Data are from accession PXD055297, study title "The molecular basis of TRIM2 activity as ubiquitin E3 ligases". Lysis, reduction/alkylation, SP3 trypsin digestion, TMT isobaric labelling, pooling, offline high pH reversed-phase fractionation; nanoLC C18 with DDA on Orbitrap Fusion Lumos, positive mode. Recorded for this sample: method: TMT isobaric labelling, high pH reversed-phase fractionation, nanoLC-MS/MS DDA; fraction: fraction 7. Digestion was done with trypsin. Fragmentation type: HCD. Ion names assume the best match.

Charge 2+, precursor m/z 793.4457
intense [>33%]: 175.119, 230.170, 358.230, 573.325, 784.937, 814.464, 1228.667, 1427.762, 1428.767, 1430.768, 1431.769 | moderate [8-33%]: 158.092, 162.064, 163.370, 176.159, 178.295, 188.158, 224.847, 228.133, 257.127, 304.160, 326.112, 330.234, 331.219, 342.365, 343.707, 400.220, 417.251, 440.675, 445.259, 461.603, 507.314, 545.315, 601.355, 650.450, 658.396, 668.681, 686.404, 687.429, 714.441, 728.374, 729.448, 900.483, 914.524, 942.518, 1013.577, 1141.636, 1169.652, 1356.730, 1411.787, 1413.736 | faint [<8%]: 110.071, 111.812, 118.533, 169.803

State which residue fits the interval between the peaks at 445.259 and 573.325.
Between the peaks lies a gap of 128.066, matching glutamine (Q), for which the residue mass is 128.059.

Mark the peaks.
158.092 → y1-17
175.119 → y1
228.133 → int QV
230.170 → whole tag
257.127 → int QQ
304.160 → y2
330.234 → a1
358.230 → b1
400.220 → y3-17
417.251 → y3
445.259 → b2
545.315 → y4
573.325 → b3
686.404 → b4
784.937 → parent-17^2
814.464 → b5
900.483 → y7
914.524 → a6
942.518 → b6
1013.577 → y8
1141.636 → y9
1169.652 → b8
1228.667 → y10
1411.787 → b10

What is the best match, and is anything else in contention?
#1 (+229.16)-QSQLQQVQLER: confident

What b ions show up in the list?
b1, b2, b3, b4, b5, b6, b8 and b10.